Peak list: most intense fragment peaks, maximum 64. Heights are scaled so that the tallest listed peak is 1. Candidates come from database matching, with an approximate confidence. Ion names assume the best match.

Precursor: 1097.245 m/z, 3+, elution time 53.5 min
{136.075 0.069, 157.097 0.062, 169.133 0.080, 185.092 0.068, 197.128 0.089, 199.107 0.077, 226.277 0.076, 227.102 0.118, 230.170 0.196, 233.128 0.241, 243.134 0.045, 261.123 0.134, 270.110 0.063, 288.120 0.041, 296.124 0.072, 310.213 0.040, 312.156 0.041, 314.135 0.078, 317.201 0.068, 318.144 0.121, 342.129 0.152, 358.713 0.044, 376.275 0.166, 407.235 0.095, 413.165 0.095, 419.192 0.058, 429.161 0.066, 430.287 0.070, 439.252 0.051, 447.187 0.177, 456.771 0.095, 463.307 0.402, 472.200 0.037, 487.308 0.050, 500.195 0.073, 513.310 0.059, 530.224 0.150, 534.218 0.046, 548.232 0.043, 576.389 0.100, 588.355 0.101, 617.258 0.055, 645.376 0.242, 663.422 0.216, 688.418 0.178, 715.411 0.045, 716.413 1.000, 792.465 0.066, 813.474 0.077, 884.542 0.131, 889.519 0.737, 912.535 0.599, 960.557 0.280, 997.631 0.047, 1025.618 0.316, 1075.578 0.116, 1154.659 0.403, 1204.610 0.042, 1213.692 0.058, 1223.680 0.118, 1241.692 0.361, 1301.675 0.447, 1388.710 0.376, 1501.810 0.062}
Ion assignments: 376.275 -> y1 +K[TMT6plex], 463.307 -> y2 +S, 576.389 -> y3 +I, 663.422 -> y4 +S, 792.465 -> y5 +E, 889.519 -> y6 +P, 960.557 -> y7 +A, 1075.578 -> y8 +D, 1301.675 -> y10 +PE, 1388.710 -> y11 +S, 317.201 -> b1 +[TMT6plex]-S, 430.287 -> b2 +L, 487.308 -> b3 +G, 588.355 -> b4 +T, 645.376 -> b5 +G, 716.413 -> b6 +A, 912.535 -> b8 +PV, 1025.618 -> b9 +I, 1154.659 -> b10 +E, 1241.692 -> b11 +S, 1501.810 -> b13 +PY, 1223.680 -> b11-H2O, 688.418 -> a6, 884.542 -> a8, 1213.692 -> a11, 157.097 -> internal SP-CO, 169.133 -> internal PV-CO, 185.092 -> internal SP, 197.128 -> internal PV, 199.107 -> internal PE-CO, 227.102 -> internal PE, 233.128 -> internal PY-CO, 243.134 -> internal IE, 261.123 -> internal PY, 270.110 -> internal GET-H2O, 288.120 -> internal GET, 296.124 -> internal ESP-H2O, 310.213 -> internal PVI, 314.135 -> internal ESP, 318.144 -> internal PYG, 342.129 -> internal PED, 413.165 -> internal PEDA, 429.161 -> internal SPED, 439.252 -> internal PVIE, 447.187 -> internal PYGE, 548.232 -> internal PYGET, 136.075 -> imm Y, 230.170 -> cleaved tag
Call: [TMT6plex]-SLGTGAPVIESPYGETISPEDAPESISK[TMT6plex] - 0.99
Mods: a TMT 6/10/11-plex tag on the N-terminus and a TMT 6/10/11-plex tag on K28
Formula: C139[13C]8H235N31[15N]2O51
Backbone bonds with an ion: 21 of 27
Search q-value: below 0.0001
Species: Homo sapiens
Order taken from the database: P7-V8, P12-Y13, G14-I17, P19-E20

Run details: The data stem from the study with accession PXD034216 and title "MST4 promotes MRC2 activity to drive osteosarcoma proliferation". In terms of species, the sample is from Homo sapiens. The sample: strain: SaOS-2; material: osteosarcoma cells; tmt mix: MST4 overexpression and empty vector control, three replicates each. Protein digestion was performed with trypsin. The peptide ions were fragmented by HCD; the mass spectrometer was Orbitrap Fusion.